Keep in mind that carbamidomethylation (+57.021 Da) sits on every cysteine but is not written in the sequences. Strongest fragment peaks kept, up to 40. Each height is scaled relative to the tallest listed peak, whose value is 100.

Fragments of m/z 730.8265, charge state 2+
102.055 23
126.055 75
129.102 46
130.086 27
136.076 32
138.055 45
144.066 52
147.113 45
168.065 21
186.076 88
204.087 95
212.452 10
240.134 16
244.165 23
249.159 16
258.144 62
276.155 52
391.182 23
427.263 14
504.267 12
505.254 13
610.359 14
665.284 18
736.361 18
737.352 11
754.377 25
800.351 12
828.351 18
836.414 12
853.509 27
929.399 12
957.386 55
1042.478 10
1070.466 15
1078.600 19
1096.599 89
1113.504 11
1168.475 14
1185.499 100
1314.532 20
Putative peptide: RGQYCYELDEK (high)
Modified residues: only the fixed ones; Monoisotopic mass: 1459.6402 Da; Precursor error: -1.2 ppm; Backbone bonds with an ion: 7 of 10; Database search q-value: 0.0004; Organism: Homo sapiens; Neutral mass: 1459.638 Da; Cleavage: one end was not made by the enzyme
Peak labels: imm E (102.055) | y1-H2O (129.102) | y1-NH3 (130.086) | imm Y (136.076) | y1 (147.113) | y2-H2O (258.144) | y2 (276.155) | y3 (391.182) | y4 (504.267) | b4 (505.254) | b5 (665.284) | a6 (800.351) | b6 (828.351) | a7 (929.399) | b7 (957.386) | a8 (1042.478) | b8 (1070.466) | b9-NH3 (1168.475) | b9 (1185.499) | b10 (1314.532)

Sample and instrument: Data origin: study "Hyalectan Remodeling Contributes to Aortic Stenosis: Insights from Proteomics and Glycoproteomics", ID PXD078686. The specimen is from Homo sapiens. Experimental condition: material: aortic valve leaflet; extract: 4 M guanidine hydrochloride extract (core matrisome), deglycosylated. Digest: trypsin. The mass spectrometer used was Q Exactive HF, with HCD as the fragmentation method.